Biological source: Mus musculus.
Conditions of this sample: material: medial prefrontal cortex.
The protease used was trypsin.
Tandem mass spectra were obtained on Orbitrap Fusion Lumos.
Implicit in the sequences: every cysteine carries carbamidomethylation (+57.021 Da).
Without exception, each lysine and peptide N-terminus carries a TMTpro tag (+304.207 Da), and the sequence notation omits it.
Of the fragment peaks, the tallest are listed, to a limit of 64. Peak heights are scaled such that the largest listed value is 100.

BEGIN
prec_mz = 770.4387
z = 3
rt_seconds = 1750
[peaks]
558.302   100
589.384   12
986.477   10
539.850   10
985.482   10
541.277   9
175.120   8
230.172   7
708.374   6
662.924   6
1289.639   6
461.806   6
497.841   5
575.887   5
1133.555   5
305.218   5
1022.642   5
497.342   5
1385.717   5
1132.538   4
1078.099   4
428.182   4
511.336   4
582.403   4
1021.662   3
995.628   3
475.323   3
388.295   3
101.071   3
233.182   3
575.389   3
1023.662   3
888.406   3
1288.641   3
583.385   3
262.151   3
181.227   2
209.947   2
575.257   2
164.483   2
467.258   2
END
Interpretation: KQGVGVFPSQDPAQSR
Confidence: very strong
PTMs: only the fixed ones | Explained intensity: 69% | Protein's organism: Mus musculus | Residues whose order the peaks leave open: K1-G3, S9-D11, P12-Q14
Annotated peaks: 558.302 [y5], 589.384 [b6^2], 986.477 [y9 13C], 539.850 [b5^2], 985.482 [y9], 541.277 [y5-NH3], 175.120 [y1], 662.924 [b7^2], 461.806 [b3^2], 305.218 [cleaved tag], 1132.538 [y10], 428.182 [PSQD internal], 511.336 [b4^2], 1021.662 [b4], 101.071 [immonium Q], 888.406 [y8], 1288.641 [y12], 262.151 [y2]